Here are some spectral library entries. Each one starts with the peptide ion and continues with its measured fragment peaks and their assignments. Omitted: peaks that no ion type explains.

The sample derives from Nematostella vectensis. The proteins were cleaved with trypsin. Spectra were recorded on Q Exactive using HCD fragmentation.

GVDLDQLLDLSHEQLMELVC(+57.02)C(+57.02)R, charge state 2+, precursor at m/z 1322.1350
[
201.12|0.13 internal-LS
244.09|0.11 internal-DQ
272.12|0.24 b3
335.15|0.16 y2
344.15|0.11 internal-DLD
357.18|0.18 internal-LDQ
385.21|0.12 b4
470.26|0.11 internal-LDQL
472.20|0.11 internal-DLDQ
478.15|0.11 y3-NH3
495.18|0.80 y3
500.24|0.12 b5
594.25|0.46 y4
628.29|0.19 b6
707.33|0.57 y5
724.36|0.11 b7-NH3
741.38|0.40 b7
836.37|0.38 y6
854.46|0.24 b8
951.95|0.12 y15²⁺
952.46|0.20 b9-NH3
967.42|0.47 y7
969.49|0.30 b9
1008.49|0.15 y16²⁺
1064.00|0.29 y17-NH3²⁺
1072.51|0.33 y17²⁺
1080.50|0.36 y8
1186.58|0.37 y19²⁺
1208.56|0.43 y9
1244.09|0.11 y20²⁺
1244.59|0.23 y20²⁺ iso1
1288.65|0.10 b12-H2O
1306.65|0.17 b12
1313.14|0.37 p-H2O²⁺
1313.63|0.67 p-NH3²⁺
1337.60|0.53 y10
1435.71|0.22 b13
1474.66|0.67 y11
1561.69|1.00 y12
1674.78|0.66 y13
1789.80|0.77 y14
1902.90|0.55 y15
1936.92|0.12 b17
2015.96|0.13 y16
2050.03|0.15 b18
2149.09|0.13 b19
]
Chance of being right: 99%

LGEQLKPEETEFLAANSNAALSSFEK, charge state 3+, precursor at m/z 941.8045
[
227.10|0.21 internal-PE
242.15|0.20 internal-QL
258.11|0.22 internal-EQ
315.13|0.27 internal-GEQ
355.20|0.20 internal-KPE
356.15|0.33 internal-PEE
423.23|0.23 y3
428.21|0.53 b4
510.26|0.52 y4
513.30|0.18 a5
541.30|0.62 b5
584.28|0.18 y11²⁺
586.24|0.22 internal-PEETE
597.29|0.98 y5
618.81|0.19 b11-H2O²⁺
627.81|0.46 b11²⁺
669.39|0.46 b6
701.35|0.50 b12²⁺
710.37|0.53 y6
781.41|0.66 y7
852.44|0.41 y8
966.49|0.52 y9
1024.54|0.24 b9
1053.52|0.64 y10
1125.57|0.18 b10
1150.54|0.34 y11-NH3
1167.56|1.00 y11
1238.60|1.00 y12
1254.61|0.57 b11
1292.61|0.38 y13-NH3
1309.64|0.76 y13
1401.69|0.45 b12
1514.77|0.21 b13
]
Chance of being right: 99%